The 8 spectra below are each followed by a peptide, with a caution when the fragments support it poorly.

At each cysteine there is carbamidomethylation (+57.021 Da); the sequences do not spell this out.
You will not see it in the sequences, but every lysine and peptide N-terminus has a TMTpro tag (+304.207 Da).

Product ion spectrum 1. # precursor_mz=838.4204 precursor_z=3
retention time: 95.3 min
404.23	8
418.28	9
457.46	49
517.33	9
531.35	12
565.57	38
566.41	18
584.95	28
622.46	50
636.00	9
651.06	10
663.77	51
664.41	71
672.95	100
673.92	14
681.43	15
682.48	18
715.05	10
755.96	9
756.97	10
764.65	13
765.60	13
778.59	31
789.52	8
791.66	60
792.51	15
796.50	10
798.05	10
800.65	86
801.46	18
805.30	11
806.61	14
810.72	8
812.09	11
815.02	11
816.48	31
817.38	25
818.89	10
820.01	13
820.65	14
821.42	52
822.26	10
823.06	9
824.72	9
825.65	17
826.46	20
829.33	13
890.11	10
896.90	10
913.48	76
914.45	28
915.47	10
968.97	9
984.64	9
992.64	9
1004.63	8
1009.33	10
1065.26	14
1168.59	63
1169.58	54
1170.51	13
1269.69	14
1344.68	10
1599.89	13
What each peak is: y7 816.48; y8 +P 913.48; y8^2+ 457.46; y11 +PSA 1168.59; y11^2+ 584.95; y12 +T 1269.69; b10^2+ 622.46; b11 +T 1344.68; b11^2+ 672.95; b14 +PSA 1599.89; b14^2+ 800.65; y4-18 531.35; b14-18^2+ 791.66; y15^2+ or b13-18^2+ 755.96; y9 or b7-18 984.64; y8 M+1 914.45
Candidate sequences:
* AHASPFSGALTPSAPP[Oxidation]GPEMNR via the M+1 peak: 75%
* AHASPFSGALTPSAPPGPEM[Oxidation]NR via the M+1 peak: 5%
Same sequence; the site is what is uncertain.

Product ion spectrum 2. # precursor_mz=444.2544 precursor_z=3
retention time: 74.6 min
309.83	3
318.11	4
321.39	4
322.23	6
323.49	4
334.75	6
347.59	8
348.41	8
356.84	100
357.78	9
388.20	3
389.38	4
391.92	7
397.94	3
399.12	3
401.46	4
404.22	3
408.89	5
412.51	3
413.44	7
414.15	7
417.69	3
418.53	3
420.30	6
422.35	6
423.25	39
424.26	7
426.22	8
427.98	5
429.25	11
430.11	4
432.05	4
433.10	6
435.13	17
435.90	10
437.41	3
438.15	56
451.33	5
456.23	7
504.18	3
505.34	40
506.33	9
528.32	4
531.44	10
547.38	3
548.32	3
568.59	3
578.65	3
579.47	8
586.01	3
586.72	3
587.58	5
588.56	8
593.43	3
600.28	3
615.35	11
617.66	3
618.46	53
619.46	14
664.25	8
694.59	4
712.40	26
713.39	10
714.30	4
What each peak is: y4 528.32; y5 +S 615.35; y6 +P 712.40; y6^2+ 356.84; b2 +SL 505.34; b3 +L 618.46; parent-18^3+ 438.15; b2 M+1 506.33; b3 M+1 619.46; y6 M+1 713.39
Candidate sequences:
* SLLPSESHR via the M+1 peak: 99%
Backbone bonds with an ion: 4 of 8 | Protein match: Centrosome-associated protein 350 (CEP350, Q5VT06)

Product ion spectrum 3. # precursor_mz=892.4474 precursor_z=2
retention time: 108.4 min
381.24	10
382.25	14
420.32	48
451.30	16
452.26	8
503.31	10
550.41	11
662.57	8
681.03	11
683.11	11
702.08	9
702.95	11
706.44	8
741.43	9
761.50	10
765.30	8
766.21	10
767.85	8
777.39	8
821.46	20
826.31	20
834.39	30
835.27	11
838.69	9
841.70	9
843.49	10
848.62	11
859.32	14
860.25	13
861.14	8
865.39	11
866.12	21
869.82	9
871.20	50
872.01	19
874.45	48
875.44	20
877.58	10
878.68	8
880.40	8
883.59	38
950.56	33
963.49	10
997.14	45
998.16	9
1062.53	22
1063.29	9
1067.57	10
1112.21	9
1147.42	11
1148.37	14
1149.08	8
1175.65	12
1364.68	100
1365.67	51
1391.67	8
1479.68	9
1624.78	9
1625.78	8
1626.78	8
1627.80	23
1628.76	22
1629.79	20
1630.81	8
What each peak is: y7 821.46; y8 +E 950.56; y12 1364.68; y12^2+ 683.11; b1 +N[Deamidated] 420.32; b5 834.39; b6 +E 963.49; b7 +V 1062.53; b8 +L 1175.65; b10 +SE 1391.67; parent-18^2+ 883.59; b5 M+1 835.27; y12 M+1 1365.67
Candidate sequences:
* N[Deamidated]GNQDEVLSEAFR: 98%
Precursor mass error: +5.2 ppm | Backbone bonds with an ion: 6 of 12 | Protein match: Sentrin-specific protease 1 (SENP1, Q9P0U3)

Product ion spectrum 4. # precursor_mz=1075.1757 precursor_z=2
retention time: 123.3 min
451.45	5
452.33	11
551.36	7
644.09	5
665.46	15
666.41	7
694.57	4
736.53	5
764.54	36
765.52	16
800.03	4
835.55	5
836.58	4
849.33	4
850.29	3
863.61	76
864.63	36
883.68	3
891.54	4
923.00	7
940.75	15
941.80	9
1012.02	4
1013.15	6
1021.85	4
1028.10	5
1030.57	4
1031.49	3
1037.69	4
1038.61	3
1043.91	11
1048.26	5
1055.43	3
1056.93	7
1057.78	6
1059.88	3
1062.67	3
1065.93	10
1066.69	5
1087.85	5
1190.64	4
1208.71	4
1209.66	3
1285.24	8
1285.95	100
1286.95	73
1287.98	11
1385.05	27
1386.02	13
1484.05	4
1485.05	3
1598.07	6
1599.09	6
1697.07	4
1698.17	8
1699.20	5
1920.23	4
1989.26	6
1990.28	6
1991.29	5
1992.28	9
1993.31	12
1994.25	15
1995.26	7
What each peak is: y1 +K 451.45; y2 +K 883.68; y3 +G 940.75; y4 +F 1087.85; y6 +PT 1285.95; y7 +V 1385.05; y8 +V 1484.05; y9 +N 1598.07; y10 +V 1697.07; y10^2+ 849.33; b1 +F 452.33; b2 +V 551.36; b3 +N 665.46; b4 +V 764.54; b5 +V 863.61; b8 +PTF 1208.71; b10 +GK 1698.17; a4 736.53; a5 835.55; parent-18^2+ 1065.93; b3 M+1 666.41; b4 M+1 765.52; b5 M+1 864.63; y3 M+1 941.80; b8 M+1 1209.66; y6 M+1 1286.95; y7 M+1 1386.02; y8 M+1 1485.05; y9 M+1 1599.09; b10 M+1 1699.20
Candidate sequences:
* FVNVVPTFGKK via the M+1 peak: 90%
* FVN[Deamidated]VVPTFGKK: 10%
The extra dalton could be deamidation or an isotope peak.
Backbone bonds with an ion: 9 of 10 | Protein match: Ubiquitin-like FUBI-ribosomal protein eS30 fusion protein (FAU, P62861)

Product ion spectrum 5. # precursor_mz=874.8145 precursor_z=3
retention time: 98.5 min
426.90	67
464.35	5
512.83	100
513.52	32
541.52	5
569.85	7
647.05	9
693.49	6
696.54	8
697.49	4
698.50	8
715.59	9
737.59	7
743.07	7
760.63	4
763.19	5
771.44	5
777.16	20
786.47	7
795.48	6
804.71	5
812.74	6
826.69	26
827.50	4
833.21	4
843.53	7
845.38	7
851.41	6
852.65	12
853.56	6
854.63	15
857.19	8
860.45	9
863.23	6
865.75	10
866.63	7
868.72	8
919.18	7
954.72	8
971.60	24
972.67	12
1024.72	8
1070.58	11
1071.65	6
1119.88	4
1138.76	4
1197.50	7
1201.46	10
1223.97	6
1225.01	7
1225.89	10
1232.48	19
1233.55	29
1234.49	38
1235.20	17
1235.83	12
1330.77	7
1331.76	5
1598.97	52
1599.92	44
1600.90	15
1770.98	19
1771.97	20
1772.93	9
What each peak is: y7 715.59; y8 +A 786.47; y10 +GQ 971.60; y11 +V 1070.58; y12 +Y 1233.55; y13 +P 1330.77; y15^2+ +PG 743.07; y16^2+ +G 771.44; y17 +G 1598.97; y18^2+ +N 857.19; b1 +K 737.59; b2 +N[Deamidated] 852.65; b2^2+ 426.90; b7 1234.49; b12^2+ 854.63; y7-17 698.50; parent-18^3+ 868.72; b2 M+1 853.56; y10 M+1 972.67; y11 M+1 1071.65; y13 M+1 1331.76; y17 M+1 1599.92
Candidate sequences:
* KN[Deamidated]GNGGPGPYVGQAGTATLPR via the M+1 peak: 70%
* KNGN[Deamidated]GGPGPYVGQAGTATLPR via the M+1 peak: 20%
Protein match: Catenin delta-1 (CTNND1, O60716)

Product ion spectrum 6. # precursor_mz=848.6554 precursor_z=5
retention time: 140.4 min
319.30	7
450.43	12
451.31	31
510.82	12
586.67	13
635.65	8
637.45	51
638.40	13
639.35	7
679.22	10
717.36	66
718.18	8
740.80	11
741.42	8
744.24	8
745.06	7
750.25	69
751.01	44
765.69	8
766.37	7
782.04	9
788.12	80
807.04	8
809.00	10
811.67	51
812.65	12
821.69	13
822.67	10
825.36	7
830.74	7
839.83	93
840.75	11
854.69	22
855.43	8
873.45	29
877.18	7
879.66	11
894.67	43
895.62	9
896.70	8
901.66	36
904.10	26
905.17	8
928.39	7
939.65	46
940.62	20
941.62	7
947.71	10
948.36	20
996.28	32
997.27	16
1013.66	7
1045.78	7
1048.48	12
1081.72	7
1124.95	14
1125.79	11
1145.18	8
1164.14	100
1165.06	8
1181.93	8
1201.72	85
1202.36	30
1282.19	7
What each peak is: y1 +K 451.31; y2 +W 637.45; y2^2+ 319.30; y14^2+ 939.65; y15^2+ +I 996.28; y16^2+ +V 1045.78; b5^2+ 450.43; b8^2+ +VVK 765.69; b10^2+ +ID 879.66; b14^2+ 1124.95; b15^3+ +I 788.12; b16^3+ +A 811.67; b17^3+ +E 854.69; b27^3+ 1201.72; b4-18 766.37; y3 or b14^3+ 750.25; y13^2+ or y21^3+ 904.10; y2 M+1 638.40
Candidate sequences:
* HLNDDVVKIDFEDVIAEPEGTHSFDGIWK via the M+1 peak: 85%
* HLN[Deamidated]DDVVKIDFEDVIAEPEGTHSFDGIWK: 10%
The extra dalton could be deamidation or an isotope peak.
Backbone bonds with an ion: 10 of 28 | Protein match: Caveolin-1 (CAV1, Q03135)

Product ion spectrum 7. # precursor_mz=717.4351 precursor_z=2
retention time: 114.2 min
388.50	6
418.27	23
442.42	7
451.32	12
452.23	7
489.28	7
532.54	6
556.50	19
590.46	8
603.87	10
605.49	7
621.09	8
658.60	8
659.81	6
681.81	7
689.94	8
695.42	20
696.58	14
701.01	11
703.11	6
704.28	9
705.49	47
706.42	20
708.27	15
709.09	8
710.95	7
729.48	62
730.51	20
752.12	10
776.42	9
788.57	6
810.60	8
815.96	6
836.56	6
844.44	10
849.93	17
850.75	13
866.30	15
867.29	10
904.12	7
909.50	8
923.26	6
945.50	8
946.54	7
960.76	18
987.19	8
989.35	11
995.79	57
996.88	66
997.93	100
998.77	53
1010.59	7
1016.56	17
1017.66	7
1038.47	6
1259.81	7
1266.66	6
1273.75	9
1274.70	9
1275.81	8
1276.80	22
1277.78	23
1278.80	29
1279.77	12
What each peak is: y6 658.60; y7 +A 729.48; y8 +N[Deamidated] 844.44; y9 +T 945.50; y10 +A 1016.56; b1 +L 418.27; b2 +A 489.28; b3 +T 590.46; b4 +N[Deamidated] 705.49; b5 +A 776.42; b10 1259.81; parent-18^2+ 708.27; b4 M+1 706.42; y7 M+1 730.51; y10 M+1 1017.66
Candidate sequences:
* LATN[Deamidated]AAVTVLR: 99%
Precursor mass error: -1.2 ppm | Backbone bonds with an ion: 6 of 10 | Protein match: T-complex protein 1 subunit theta (CCT8, P50990)

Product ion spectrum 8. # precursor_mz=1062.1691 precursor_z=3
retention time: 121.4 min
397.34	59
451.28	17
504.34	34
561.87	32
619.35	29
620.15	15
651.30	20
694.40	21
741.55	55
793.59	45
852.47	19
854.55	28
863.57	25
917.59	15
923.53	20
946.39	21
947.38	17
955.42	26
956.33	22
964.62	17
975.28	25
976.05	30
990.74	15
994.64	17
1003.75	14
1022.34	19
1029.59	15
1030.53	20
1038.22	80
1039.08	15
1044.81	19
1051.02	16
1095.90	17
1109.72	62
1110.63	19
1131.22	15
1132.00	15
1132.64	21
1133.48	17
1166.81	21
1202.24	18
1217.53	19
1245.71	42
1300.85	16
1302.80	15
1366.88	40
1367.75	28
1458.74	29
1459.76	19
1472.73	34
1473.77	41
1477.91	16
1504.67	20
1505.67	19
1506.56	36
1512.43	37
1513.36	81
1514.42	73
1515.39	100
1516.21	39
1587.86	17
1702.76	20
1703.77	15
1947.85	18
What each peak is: y1 +K 451.28; y4 +GRE 793.59; y4^2+ 397.34; y6^2+ +VD 504.34; y7^2+ +D 561.87; y8^2+ +D 619.35; y10^2+ +ED 741.55; y12^2+ +ED 863.57; y14^2+ +SD 964.62; y15^2+ +F 1038.22; y16^2+ +D 1095.90; y17^2+ +A 1131.22; y18^2+ +A 1166.81; y19^2+ +A 1202.24; y20^2+ +S 1245.71; y22^2+ +LE 1366.88; b3 +FLE 694.40; b5 +SA 852.47; b6 +A 923.53; b7 +A 994.64; b8 +D 1109.72; b11 +FSD 1458.74; b12 +E 1587.86; b13 +D 1702.76; b21^2+ 1302.80; y12-18^2+ 854.55; b8 M+1 1110.63; b11 M+1 1459.76; b13 M+1 1703.77
Candidate sequences:
* FLESAAADFSDEDEDDDVDGREK via the M+1 peak: 99%
Backbone bonds with an ion: 17 of 22 | Protein match: Striatin (STRN, O43815)

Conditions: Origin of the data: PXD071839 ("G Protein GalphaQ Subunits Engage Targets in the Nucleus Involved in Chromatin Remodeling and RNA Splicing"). Sample: Homo sapiens. The sample: strain: HEK293A; material: cells; extract: streptavidin pulldown of biotinylated proteins; multiplexed conditions: Galphaq(Q209L)-TurboID, Galphaq(wild type)-TurboID, TurboID-CaaX control. Protein cleavage by trypsin. The measurements used Orbitrap Fusion as the mass spectrometer and CID for fragmentation. Low-resolution MS/MS; allow 0.5 m/z on fragment masses.